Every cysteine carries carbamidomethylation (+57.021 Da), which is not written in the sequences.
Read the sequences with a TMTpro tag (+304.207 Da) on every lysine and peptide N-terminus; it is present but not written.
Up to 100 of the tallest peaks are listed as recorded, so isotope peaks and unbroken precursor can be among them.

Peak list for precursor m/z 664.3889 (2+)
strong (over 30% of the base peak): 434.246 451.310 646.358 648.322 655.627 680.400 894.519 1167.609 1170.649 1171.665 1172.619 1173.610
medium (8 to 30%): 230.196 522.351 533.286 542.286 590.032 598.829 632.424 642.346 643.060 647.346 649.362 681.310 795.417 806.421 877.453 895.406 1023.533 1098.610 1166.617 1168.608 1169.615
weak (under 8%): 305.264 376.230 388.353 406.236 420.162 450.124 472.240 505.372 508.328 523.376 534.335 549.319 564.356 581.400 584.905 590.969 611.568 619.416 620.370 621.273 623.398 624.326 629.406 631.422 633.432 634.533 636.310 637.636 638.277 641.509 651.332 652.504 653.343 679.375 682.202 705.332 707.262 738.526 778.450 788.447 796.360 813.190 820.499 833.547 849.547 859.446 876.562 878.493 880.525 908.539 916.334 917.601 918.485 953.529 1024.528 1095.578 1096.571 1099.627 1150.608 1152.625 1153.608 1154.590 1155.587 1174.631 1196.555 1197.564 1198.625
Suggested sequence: EVDGTAK
Reliability: 99%
Lower-ranked matches: none in contention
Modifications: only the fixed ones | Molecular formula: C45[13C]14H100N10[15N]4O19 | Calculated monoisotopic mass: 1326.7640 Da | Error: -0.6 ppm | Matched intensity: 30% | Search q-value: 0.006 | From protein: Receptor-interacting serine/threonine-protein kinase 1 (RIPK1, Q13546) | Protein positions: 178-184 | Organism: Homo sapiens | Observed mass: 1326.763 Da
Peak annotations: b3 (648.32), y4 (680.40), y6 (894.52), b1 (434.25), y1 (451.31), y5 (795.42), b6 (877.45), y2 (522.35), b5 (806.42), y3 (623.40), b6-H2O (859.45), y5-NH3 (778.45), a3 (620.37)

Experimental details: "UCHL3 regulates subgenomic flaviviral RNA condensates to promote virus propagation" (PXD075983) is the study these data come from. The material is from Homo sapiens. The study asks which host proteins associate with Zika virus subgenomic flaviviral RNA (sfRNA) during infection. HEK293 cells expressing a BoxB-tagged sfRNA or a control RNA motif together with the BASU biotin ligase were infected with Zika virus or mock-infected, and biotinylated proteins were captured on streptavidin and quantified by isobaric-labelled LC-MS/MS. Sample details: strain: HEK293; material: streptavidin pulldown of cell lysate; extract: biotinylated proteins (BASU proximity labelling, streptavidin enrichment); mixed conditions: ZIKV sfRNA-BoxB or control RNA motif, Zika virus or mock infection. Protease used: trypsin. These are CID spectra acquired on Q Exactive HF.